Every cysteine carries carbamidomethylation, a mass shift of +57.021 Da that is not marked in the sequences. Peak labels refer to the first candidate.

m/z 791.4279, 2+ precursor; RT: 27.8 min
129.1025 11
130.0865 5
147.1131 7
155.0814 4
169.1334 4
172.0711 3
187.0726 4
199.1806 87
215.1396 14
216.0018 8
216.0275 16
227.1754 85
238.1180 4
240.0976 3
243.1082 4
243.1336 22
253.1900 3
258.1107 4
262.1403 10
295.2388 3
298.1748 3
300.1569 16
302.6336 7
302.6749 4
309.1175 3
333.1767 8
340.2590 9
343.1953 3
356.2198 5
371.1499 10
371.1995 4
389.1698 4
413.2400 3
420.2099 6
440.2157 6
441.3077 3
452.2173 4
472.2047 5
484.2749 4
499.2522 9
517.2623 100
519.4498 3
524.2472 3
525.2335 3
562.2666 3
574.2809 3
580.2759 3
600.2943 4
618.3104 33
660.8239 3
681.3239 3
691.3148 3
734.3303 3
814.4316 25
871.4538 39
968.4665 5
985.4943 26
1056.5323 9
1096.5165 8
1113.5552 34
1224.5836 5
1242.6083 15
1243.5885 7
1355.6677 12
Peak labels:
m/z 147.1131: y1
m/z 262.1403: y2
m/z 333.1767: y3
m/z 420.2099: y4
m/z 517.2623: y5
m/z 618.3104: y6
m/z 814.4316: y8
m/z 871.4538: y9
m/z 985.4943: y10
m/z 1056.5323: y11
m/z 1113.5552: y12
m/z 1242.6083: y13
m/z 227.1754: b2
m/z 340.2590: b3
m/z 129.1025: y1-18
m/z 130.0865: y1-17
m/z 499.2522: y5-18
m/z 600.2943: y6-18
m/z 968.4665: y10-17
m/z 1224.5836: y13-18
m/z 199.1806: a2
m/z 155.0814: int(GP)
m/z 172.0711: int(NG)
m/z 187.0726: int(EG)
m/z 215.1396: int(LE-28)
m/z 240.0976: int(EGA-18)
m/z 243.1082: int(GAN)
m/z 243.1336: int(LE)
m/z 258.1107: int(EGA)
m/z 298.1748: int(PVT)
m/z 300.1569: int(LEG)
m/z 356.2198: int(ILE)
m/z 413.2400: int(ILEG)
Candidates:
  LILEGANGPVTPSADK (0.99)
Modifications: none
Elemental formula: C69H116N18O24
Precursor error: +0.2 ppm
Cleavages seen: 13 of 15
Protein: Glutamate dehydrogenase (A0A068Y8H1)
Measured neutral mass: 1580.841 Da

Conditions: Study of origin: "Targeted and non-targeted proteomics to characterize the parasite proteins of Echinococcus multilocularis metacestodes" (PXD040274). This one is from Echinococcus multilocularis. Vesicle tissue lysed in 8 M urea, reduced, alkylated, short SDS-PAGE, lane cut into five slices, in-gel trypsin digestion; nanoLC C18 40-min gradient on Q Exactive, data-dependent top-10 label-free acquisition. Sample details: material: metacestode vesicle tissue; method: nanoLC C18, Q Exactive, data-dependent label-free. Cleavage enzyme: trypsin. Precursors were fragmented using HCD.